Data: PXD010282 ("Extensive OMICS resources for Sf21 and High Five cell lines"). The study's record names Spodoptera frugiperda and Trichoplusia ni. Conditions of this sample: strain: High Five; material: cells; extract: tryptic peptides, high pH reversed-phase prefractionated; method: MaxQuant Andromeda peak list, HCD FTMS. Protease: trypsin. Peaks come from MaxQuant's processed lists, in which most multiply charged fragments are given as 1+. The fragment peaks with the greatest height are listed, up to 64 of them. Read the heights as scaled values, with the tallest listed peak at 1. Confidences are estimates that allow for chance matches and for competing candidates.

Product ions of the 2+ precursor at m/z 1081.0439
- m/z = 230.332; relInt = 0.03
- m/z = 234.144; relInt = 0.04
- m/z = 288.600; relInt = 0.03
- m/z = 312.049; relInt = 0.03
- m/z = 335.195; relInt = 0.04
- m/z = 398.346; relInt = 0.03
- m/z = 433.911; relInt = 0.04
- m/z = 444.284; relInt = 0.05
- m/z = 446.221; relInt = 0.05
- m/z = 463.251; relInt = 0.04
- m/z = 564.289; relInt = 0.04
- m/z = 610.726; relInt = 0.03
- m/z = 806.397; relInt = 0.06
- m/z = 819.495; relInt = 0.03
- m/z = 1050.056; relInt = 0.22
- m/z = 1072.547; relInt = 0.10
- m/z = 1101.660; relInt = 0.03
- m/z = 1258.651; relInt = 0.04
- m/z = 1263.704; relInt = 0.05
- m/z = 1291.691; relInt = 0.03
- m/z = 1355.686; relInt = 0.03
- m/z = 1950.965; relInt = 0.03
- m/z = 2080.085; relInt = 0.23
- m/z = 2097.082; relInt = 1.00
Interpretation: EM(ox)VEELRPEIINQTQTSK (90%)
Modified residues: oxidation on M2 | Chemical formula: C90H153N25O34S | Precursor mass error: -0.0 ppm | Intensity explained: 22% | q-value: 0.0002 | Protein: Small ribosomal subunit protein RACK1 (LOC118272196, A0A2H1WAA4)
Ion assignments: 234.144: y2; 335.195: y3; 446.221: y4-NH3; 463.251: y4; 564.289: y5; 806.397: y7; 1072.547: precursor-NH3++; 1258.651: y11; 1291.691: b11-CH4SO; 1355.686: b11; 1950.965: b17-CH4SO